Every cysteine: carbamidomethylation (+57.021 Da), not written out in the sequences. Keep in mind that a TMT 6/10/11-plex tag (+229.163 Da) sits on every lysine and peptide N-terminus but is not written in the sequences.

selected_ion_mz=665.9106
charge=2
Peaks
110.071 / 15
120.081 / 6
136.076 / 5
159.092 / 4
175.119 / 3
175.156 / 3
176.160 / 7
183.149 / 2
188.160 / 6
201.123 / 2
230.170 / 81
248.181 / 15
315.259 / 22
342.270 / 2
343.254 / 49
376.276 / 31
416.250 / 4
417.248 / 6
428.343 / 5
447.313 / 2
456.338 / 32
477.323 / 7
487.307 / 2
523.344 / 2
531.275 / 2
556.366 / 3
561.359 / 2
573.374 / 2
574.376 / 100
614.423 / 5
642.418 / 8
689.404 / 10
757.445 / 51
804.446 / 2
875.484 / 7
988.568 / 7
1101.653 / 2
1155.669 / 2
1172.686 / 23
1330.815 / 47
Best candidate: LLWDPTK
Confidence in the match: secure, 99%
Other candidates: -
Modified residues: only the fixed ones; Molecular formula: C58[13C]8H105N11[15N]2O15; Theoretical neutral mass: 1329.8062 Da; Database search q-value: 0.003; Protein: Flavin reductase (NADPH) (BLVRB, P30043); Residues: 114-120; Protein's organism: Homo sapiens; Measured neutral mass: 1329.807 Da; Peptide ends: one end was not made by the enzyme
Peak labels: immonium W at 159.092, intact tag at 230.170, a1 at 315.259, b1 at 343.254, y1 at 376.276, a2 at 428.343, b2 at 456.338, y2 at 477.323, y3-H2O at 556.366, y3 at 574.376, a3 at 614.423, b3 at 642.418, y4 at 689.404, b4 at 757.445, y5 at 875.484, y6 at 988.568, precursor at 1330.815

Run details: Organism: Homo sapiens. Sample conditions: material: esophageal biopsy; multiplexed: Barrett's esophagus, paired adjacent normal and non-Barrett's control biopsies. Enzymatic digestion was performed using trypsin. Spectrometer: Q Exactive HF-X. These are deconvoluted peaks, so an ion of higher charge, the precursor included, can appear at its 1+ m/z.